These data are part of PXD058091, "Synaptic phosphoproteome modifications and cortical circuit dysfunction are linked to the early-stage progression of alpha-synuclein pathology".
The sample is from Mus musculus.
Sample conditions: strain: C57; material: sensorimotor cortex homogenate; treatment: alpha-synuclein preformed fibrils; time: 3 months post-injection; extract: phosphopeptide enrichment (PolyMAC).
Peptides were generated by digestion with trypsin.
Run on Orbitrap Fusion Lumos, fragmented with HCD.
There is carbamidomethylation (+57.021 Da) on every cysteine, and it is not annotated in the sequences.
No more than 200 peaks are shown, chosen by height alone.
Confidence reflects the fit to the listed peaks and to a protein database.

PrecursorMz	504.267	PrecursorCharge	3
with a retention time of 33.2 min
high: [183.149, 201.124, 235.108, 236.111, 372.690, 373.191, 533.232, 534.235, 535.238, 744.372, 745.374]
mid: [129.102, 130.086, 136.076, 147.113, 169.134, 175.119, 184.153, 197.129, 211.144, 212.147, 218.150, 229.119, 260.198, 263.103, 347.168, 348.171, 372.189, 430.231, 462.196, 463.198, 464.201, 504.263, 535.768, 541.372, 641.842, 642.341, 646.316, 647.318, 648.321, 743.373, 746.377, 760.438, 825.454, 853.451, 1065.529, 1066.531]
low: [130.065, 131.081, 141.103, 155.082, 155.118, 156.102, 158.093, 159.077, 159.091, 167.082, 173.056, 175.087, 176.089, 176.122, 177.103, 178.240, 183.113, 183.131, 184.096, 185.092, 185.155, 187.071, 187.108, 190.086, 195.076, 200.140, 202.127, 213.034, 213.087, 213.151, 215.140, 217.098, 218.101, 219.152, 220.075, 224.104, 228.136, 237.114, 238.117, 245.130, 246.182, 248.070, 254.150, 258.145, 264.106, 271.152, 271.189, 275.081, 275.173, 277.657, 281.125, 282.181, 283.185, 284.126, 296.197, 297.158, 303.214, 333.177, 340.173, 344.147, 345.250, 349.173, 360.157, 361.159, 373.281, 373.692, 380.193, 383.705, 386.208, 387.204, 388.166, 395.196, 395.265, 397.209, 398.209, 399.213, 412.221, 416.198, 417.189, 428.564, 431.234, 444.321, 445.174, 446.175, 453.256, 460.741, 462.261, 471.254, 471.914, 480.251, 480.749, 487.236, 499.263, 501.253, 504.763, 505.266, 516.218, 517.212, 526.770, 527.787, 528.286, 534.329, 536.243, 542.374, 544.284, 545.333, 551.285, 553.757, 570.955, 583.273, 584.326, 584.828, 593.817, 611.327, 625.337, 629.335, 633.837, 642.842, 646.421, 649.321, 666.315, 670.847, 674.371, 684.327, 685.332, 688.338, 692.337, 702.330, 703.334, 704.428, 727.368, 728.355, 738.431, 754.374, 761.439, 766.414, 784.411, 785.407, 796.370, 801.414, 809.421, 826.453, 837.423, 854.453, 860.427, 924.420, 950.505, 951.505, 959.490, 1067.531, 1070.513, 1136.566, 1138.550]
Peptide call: DLDINRPGTVPN[Deamidated]AK
Match probability: 90%
Could also be: none
Formula: C64H107N19O23; Calculated monoisotopic mass: 1509.7787 Da; Bond coverage: 8 of 13; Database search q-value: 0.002; Protein: Protein NDRG4 (Ndrg4, Q8BTG7); Residues: 210-223; Neutral mass: 1509.779 Da; Order taken from the database: D1-L2, N5-R6, P7-V10
Explained peaks: 129.102: y1-H2O; 130.086: y1-NH3; 147.113: y1; 200.140: y2-H2O; 201.124: a2; 202.127: a2 13C; 218.150: y2; 219.152: y2 13C; 229.119: b2; 333.177: y3; 344.147: b3; 383.705: y8-H2O²⁺; 412.221: y4-H2O; 430.231: y4; 431.234: y4 13C; 527.787: y10²⁺; 528.286: y10²⁺ 13C; 584.326: y11²⁺; 584.828: y11²⁺ 13C; 641.842: y12²⁺; 642.341: y12²⁺ 13C; 642.842: y12²⁺ 13C2; 727.368: b6; 766.414: y8-H2O